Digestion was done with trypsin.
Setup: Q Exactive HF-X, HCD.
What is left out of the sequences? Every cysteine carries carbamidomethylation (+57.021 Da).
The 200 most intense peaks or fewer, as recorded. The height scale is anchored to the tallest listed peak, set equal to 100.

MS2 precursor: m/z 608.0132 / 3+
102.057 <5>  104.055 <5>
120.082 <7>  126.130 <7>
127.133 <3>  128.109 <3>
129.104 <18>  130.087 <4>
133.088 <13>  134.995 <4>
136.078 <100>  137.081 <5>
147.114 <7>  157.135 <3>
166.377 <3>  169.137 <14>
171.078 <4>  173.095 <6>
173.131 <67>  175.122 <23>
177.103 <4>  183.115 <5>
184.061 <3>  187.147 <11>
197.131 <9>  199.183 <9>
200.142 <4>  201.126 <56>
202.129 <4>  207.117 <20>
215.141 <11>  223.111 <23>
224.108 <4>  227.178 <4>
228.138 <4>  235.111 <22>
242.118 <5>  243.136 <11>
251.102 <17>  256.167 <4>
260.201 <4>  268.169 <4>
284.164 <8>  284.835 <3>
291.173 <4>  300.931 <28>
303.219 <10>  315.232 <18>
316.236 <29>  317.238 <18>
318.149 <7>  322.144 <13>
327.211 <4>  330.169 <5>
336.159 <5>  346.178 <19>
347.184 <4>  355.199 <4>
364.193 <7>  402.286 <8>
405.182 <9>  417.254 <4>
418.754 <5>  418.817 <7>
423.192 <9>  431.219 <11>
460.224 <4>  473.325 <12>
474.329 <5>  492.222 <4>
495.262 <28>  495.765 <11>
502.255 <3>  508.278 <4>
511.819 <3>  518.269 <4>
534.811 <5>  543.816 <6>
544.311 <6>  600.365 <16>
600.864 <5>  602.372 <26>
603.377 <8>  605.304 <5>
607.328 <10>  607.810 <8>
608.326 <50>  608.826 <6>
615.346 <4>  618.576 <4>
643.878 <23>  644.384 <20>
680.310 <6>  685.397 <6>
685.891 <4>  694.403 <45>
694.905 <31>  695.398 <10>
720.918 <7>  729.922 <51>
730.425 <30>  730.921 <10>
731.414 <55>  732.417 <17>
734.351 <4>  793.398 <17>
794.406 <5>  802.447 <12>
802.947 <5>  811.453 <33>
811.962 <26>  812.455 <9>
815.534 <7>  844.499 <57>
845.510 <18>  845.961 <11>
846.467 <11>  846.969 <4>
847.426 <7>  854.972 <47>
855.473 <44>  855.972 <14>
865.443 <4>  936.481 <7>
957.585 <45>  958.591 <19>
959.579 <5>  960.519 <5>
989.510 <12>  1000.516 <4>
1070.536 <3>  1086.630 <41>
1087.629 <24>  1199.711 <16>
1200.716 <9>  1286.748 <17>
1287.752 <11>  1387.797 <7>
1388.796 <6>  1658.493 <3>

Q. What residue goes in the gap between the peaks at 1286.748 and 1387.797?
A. gap=101.049; residue=threonine (T); residue mass=101.048

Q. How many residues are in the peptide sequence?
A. Residue count: 16.

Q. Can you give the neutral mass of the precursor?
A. 1821.018 Da, calculated as (m/z − 1.00728) × 3.

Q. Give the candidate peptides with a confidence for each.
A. ISYATSLELLEEAVKR
Confidence in the match: 0.99

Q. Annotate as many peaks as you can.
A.
102.057,imm. E
136.078,imm. Y
137.081,imm. Y isotope
173.095,int. AT
173.131,a2
175.122,y1
183.115,b2-H2O
199.183,int. LL-CO
201.126,b2
202.129,b2 isotope
207.117,int. YA-CO
215.141,int. LE-CO
227.178,int. LL
235.111,int. YA
243.136,int. LE
303.219,y2
318.149,int. YAT-H2O
322.144,int. SYA
330.169,int. SLE
336.159,int. YAT
346.178,b3-H2O
347.184,b3-H2O isotope
364.193,b3
402.286,y3
423.192,int. SYAT
431.219,int. TSLE
473.325,y4
474.329,y4 isotope
518.269,b5-H2O
534.811,y9-H2O²⁺
543.816,y9²⁺
600.365,y10²⁺
600.864,y10²⁺ isotope
602.372,y5
603.377,y5 isotope
605.304,b6-H2O
643.878,y11²⁺
644.384,y11²⁺ isotope
685.397,y12-H2O²⁺
694.403,y12²⁺
694.905,y12²⁺ isotope
720.918,y13-H2O²⁺
729.922,y13²⁺
730.425,y13²⁺ isotope
730.921,y13²⁺ 2nd isotope
731.414,y6
732.417,y6 isotope
802.447,y14-H2O²⁺
802.947,y14-H2O²⁺ isotope
811.453,y14²⁺
811.962,y14²⁺ isotope
844.499,y7
845.961,y15-H2O²⁺
846.467,y15-H2O²⁺ isotope
846.969,y15-H2O²⁺ 2nd isotope
847.426,b8-H2O
854.972,y15²⁺
855.473,y15²⁺ isotope
855.972,y15²⁺ 2nd isotope
865.443,b8
957.585,y8
958.591,y8 isotope
960.519,b9-H2O
1086.630,y9
1087.629,y9 isotope
1199.711,y10
1200.716,y10 isotope
1286.748,y11
1287.752,y11 isotope
1387.797,y12
1388.796,y12 isotope

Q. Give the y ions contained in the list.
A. y1, y2, y3, y4, y5, y6, y7, y8, y9, y10, y11, y12, y13, y14 and y15.

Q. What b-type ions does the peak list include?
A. b2, b3 and b8.